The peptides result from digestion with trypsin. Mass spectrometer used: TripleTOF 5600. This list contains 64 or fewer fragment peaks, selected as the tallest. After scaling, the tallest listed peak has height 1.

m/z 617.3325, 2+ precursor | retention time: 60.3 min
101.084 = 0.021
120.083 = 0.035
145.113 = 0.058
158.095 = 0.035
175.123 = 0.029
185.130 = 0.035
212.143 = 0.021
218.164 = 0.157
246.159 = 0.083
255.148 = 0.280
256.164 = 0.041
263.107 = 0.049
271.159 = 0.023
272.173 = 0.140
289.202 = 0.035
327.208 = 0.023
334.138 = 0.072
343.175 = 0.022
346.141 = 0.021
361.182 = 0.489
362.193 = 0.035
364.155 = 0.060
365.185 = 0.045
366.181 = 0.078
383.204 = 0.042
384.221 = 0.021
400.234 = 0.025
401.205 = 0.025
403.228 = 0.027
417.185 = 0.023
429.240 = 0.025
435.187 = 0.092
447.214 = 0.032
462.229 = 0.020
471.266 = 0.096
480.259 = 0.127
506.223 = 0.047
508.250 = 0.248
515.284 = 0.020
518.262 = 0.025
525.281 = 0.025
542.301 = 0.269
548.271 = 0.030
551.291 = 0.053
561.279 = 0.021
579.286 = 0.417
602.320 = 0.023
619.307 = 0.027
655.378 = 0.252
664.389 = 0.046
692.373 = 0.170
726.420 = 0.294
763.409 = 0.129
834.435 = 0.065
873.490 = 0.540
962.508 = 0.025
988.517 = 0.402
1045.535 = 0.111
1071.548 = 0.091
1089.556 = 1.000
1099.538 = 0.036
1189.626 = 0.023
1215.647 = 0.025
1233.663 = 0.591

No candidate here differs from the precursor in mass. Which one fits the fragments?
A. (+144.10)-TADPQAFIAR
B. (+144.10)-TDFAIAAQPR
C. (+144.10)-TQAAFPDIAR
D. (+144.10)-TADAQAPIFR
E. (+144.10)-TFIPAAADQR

The peptide is (+144.10)-TDFAIAAQPR (B). Match counts for b and y ions: 2 for A, 16 for B, 2 for C, 2 for D and 2 for E.

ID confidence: 99%
Marked peaks:
120.083 → F immonium
158.095 → y1-NH3
185.130 → int(AI)
218.164 → a1
246.159 → b1
255.148 → y2-NH3
256.164 → int(AIA)
272.173 → y2
334.138 → int(DFA)
343.175 → b2-H2O
361.182 → b2
383.204 → y3-NH3
384.221 → int(IAAQ)
400.234 → y3
471.266 → y4
480.259 → a3
508.250 → b3
525.281 → y5-NH3
542.301 → y5
551.291 → a4
561.279 → b4-H2O
579.286 → b4
655.378 → y6
692.373 → b5
726.420 → y7
763.409 → b6
834.435 → b7
873.490 → y8
962.508 → b8
988.517 → y9
1233.663 → precursor